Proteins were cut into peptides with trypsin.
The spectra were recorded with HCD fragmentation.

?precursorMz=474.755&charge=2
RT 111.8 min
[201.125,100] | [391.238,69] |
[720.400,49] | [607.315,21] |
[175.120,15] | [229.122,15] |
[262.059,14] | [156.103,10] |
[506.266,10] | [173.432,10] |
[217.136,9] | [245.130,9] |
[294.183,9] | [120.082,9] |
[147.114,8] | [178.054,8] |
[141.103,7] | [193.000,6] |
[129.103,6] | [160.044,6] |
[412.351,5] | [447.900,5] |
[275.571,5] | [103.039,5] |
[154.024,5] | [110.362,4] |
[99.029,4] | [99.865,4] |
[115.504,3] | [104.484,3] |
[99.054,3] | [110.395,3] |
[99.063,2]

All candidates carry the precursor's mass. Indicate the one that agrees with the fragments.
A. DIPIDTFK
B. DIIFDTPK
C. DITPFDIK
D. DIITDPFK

D: DIITDPFK. b and y ion matches: 4 for A, 4 for B, 3 for C and 7 for D.

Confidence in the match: 99%
Annotation:
- 120.082: imm(F)
- 129.103: y1-H2O
- 147.114: y1
- 201.125: a2
- 217.136: PF-CO internal
- 229.122: b2
- 245.130: PF internal
- 294.183: y2
- 391.238: y3
- 506.266: y4
- 607.315: y5
- 720.400: y6